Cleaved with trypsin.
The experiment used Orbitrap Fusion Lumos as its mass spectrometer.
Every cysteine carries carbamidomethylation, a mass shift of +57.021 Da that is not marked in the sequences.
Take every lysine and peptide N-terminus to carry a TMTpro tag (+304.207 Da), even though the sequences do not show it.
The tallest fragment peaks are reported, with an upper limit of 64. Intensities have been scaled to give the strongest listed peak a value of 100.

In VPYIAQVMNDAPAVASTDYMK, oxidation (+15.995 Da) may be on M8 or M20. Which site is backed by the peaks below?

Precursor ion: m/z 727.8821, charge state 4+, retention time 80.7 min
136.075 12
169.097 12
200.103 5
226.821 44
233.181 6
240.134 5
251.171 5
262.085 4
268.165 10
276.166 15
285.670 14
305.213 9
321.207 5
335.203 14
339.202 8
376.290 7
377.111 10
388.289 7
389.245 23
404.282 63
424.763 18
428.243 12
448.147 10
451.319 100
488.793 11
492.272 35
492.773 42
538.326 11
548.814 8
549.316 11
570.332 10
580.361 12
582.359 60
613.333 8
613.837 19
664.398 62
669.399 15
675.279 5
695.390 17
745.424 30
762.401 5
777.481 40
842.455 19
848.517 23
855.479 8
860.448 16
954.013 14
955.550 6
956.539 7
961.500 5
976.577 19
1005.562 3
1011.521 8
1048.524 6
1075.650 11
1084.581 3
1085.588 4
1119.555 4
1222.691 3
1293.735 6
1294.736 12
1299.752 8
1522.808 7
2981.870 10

M8 carries the modification: VPYIAQVM[+15.9949]NDAPAVASTDYMK. The assignment to M8 agrees with y2 at 582.359, y3 at 745.424 and y4 at 860.448, while the assignment to M20 does not.

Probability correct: 0.99
Explained peaks: 451.32 [y1], 582.36 [y2], 745.42 [y3], 860.45 [y4], 961.50 [y5], 1048.52 [y6], 404.28 [b1], 664.40 [b3], 777.48 [b4], 848.52 [b5], 976.58 [b6], 1075.65 [b7], 1222.69 [b8], 376.29 [a1], 169.10 [internal AP], 200.10 [internal AQ], 240.13 [internal APA], 262.09 [internal M[+15.9949]N], 268.17 [internal PAV], 339.20 [internal APAV], 377.11 [internal M[+15.9949]ND], 448.15 [internal M[+15.9949]NDA], 136.08 [imm(Y)], 305.21 [whole tag]
Likely also present: HQVWQIEIFDEK [z=3] - 570.33 [b2], 580.36 [y2], 669.40 [b3], 695.39 [y3], 842.46 [y4], 855.48 [b4], 1084.58 [y6]